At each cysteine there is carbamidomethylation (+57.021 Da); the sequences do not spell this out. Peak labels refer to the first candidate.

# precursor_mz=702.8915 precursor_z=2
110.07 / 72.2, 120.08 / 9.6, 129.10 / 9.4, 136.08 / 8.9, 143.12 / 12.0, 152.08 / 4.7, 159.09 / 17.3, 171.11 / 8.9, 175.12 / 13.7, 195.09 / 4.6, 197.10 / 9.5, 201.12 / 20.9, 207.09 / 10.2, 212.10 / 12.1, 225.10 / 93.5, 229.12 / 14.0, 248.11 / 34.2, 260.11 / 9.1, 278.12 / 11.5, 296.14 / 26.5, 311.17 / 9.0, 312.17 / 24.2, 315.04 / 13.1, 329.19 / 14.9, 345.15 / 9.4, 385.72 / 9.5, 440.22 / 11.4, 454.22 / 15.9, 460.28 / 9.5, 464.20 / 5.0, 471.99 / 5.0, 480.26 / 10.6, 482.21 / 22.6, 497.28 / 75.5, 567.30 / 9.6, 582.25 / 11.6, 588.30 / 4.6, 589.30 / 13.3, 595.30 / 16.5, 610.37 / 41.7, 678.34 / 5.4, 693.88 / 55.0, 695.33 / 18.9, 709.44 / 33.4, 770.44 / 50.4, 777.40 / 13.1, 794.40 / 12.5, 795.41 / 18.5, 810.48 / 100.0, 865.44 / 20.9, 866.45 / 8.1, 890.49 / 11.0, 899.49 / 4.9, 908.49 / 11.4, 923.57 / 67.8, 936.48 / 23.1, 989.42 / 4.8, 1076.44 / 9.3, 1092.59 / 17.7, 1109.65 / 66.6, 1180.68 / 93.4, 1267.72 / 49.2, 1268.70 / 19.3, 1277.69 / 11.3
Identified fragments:
110.07 imm H
159.09 imm W
175.12 y1
197.10 a2
201.12 int TV
207.09 b2-H2O
225.10 b2
278.12 b3-H2O
296.14 b3
312.17 y3-NH3
329.19 y3
345.15 int SAW
454.22 a4
464.20 b4-H2O
480.26 y5-NH3
482.21 b4
497.28 y5
567.30 a5
595.30 b5
610.37 y6
678.34 b6-H2O
693.88 precursor-H2O++
709.44 y7
777.40 b7-H2O
795.41 b7
810.48 y8
890.49 b8-H2O
908.49 b8
923.57 y9
1109.65 y10
1180.68 y11
1267.72 y12
Matches: {"HSAWLTVLPAPGR": "99%"}
Mods: none; Chemical formula: C65H101N19O16; Matched intensity: 72%; Backbone bonds with an ion: 10 of 12; Taxon: Homo sapiens; Precursor neutral mass: 1403.768 Da

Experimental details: The sample originates from Homo sapiens. The data were collected using HCD fragmentation.